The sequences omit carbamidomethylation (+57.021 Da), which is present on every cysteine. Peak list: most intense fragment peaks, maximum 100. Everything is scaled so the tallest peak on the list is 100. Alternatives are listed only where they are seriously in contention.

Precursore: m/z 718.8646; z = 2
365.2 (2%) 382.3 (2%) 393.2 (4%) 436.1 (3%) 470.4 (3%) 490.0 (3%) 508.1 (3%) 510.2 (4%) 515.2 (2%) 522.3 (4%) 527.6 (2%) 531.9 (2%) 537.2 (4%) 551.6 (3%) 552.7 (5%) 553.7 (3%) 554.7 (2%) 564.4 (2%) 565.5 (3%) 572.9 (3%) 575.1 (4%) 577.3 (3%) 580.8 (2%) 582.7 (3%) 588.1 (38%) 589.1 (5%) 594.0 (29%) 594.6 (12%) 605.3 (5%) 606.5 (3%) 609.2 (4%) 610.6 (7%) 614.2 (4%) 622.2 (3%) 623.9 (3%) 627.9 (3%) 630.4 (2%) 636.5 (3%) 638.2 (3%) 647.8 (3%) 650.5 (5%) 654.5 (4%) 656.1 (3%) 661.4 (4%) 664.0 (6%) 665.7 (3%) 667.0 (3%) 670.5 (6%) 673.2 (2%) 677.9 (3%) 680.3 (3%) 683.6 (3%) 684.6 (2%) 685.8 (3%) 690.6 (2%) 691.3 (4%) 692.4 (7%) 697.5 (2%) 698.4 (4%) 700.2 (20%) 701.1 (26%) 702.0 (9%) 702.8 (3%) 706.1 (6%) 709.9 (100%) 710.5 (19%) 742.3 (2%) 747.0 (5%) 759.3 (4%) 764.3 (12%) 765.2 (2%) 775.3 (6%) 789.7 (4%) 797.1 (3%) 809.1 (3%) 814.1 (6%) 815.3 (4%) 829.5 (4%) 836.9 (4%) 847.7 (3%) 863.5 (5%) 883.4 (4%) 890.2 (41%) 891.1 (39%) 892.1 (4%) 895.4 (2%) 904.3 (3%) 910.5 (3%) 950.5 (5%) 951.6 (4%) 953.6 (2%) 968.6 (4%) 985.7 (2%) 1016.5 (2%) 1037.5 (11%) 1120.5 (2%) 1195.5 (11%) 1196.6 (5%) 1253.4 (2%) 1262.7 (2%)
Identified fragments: 436.1 [y4], 537.2 [y5], 650.5 [y6], 764.3 [y7], 863.5 [y8], 950.5 [y9], 1037.5 [y10], 1195.5 [y12], 883.4 [b9-NH3], 709.9 [parent-H2O(2+)], 765.2 [y7 M+1], 951.6 [y9 M+1], 1196.6 [y12 M+1]
Proposed sequence: QLSASSVNITSDSK, 99%
Modified residues: none; Elemental formula: C58H101N17O25; Error: -0.6 ppm; Explained intensity: 26%; Bonds covered: 8 of 13; Measured neutral mass: 1435.715 Da; Residues the ladder does not order: Q1-L2, S3-A4, S11-K14

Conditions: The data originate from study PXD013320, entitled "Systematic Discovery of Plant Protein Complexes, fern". organism=Ceratopteris richardii. Sample details: run type: fraction series; material: frond extract; extract: native extract, size exclusion chromatography. Proteins were cut into peptides with trypsin. Tandem mass spectra were obtained on Orbitrap Fusion. Fragment tolerance: 0.5 m/z.